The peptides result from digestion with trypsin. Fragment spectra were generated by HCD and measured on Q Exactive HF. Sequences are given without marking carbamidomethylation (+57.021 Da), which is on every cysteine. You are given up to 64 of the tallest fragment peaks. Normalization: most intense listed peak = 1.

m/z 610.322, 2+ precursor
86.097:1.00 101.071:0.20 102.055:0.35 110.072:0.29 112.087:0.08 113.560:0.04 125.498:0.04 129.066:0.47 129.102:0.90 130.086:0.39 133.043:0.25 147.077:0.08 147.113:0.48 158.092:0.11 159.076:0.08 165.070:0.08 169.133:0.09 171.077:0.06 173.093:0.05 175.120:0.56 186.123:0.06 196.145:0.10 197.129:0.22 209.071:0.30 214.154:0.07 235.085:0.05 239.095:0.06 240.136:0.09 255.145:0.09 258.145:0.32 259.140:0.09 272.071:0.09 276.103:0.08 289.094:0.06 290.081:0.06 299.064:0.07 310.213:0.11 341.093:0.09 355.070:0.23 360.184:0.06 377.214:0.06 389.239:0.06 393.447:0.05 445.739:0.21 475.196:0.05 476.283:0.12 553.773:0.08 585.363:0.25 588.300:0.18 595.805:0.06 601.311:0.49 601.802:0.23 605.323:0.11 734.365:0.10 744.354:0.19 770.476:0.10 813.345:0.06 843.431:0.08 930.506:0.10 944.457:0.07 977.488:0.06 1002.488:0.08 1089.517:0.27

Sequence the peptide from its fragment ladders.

For precursor m/z 610.322 and charge 2+: neutral mass 1218.629 Da.

y series, C-terminal end first, starting from the mass of water plus a proton (19.018):
y1 175.120: +156.102 = R
y3 377.214: +202.094 = a gap that fits A + M, or T + T (order open)
y4 476.283: +99.069 = V
y5 605.323: +129.040 = E
y6 734.365: +129.042 = E
From: last y ion; to: whole peptide (MH+); difference: 485.27 = a gap, left open

Beginning at a proton (1.007), read the b ions from the N-terminus:
b? 744.354: +743.347 = a gap, left open
b? 843.431: +99.077 = V
Difference between MH+ less water and the last b ion: 358.20 = a gap, left open

These steps get as far as <gap 485.27>EEV<gap 202.094>R, leaving the gaps open.

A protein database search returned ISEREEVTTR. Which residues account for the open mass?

485.27 Da is ISER, whose residues add up to 485.260.
202.094 Da is TT, whose residues add up to 202.095.
Total: 1218.620 Da calculated, 1218.629 Da from the precursor.

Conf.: 0.99
Ions assigned: y1 = 175.120 | y3 = 377.214 | y4 = 476.283 | y5 = 605.323 | y6 = 734.365 | y7(2+) = 445.739 | y9(2+) = 553.773 | b6 = 744.354 | b7 = 843.431 | b8 = 944.457 | y1-NH3 = 158.092 | y2-NH3 = 259.140 | y3-NH3 = 360.184 | y5-NH3 = 588.300 | y8-NH3 = 1002.488 | y9-NH3 = 1089.517 | precursor-H2O(2+) = 601.311 | precursor-NH3(2+) = 601.802 | immonium L/I = 86.097 | immonium E = 102.055 | immonium R-NH3 = 112.087